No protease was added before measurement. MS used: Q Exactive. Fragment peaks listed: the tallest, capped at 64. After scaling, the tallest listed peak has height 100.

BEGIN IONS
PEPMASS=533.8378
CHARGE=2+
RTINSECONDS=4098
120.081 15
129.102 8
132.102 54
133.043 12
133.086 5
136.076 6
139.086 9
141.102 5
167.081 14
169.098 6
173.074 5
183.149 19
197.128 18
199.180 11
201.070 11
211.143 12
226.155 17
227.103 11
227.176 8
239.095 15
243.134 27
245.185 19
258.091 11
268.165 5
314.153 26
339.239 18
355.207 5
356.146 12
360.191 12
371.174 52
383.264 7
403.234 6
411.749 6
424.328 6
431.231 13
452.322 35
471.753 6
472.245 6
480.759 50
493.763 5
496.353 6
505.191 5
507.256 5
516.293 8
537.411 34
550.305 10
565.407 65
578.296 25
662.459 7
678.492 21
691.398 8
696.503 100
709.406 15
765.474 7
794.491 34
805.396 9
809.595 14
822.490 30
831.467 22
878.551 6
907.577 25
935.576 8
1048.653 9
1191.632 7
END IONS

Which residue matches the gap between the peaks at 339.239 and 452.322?
The difference is 113.083, which corresponds to leucine or isoleucine (L/I), residue mass 113.084.

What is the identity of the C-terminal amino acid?
Leucine or isoleucine, L/I.

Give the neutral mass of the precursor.
A neutral mass of 1065.661 Da follows from (m/z − 1.00728) × 2.

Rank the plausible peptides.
{"KPILLPSWI": "99%"}

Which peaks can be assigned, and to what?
{"y1": 132.102, "b2": 226.155, "b3": 339.239, "a4": 424.328, "b4": 452.322, "a5": 537.411, "b5": 565.407, "b6": 662.459, "a8": 907.577, "b8": 935.576}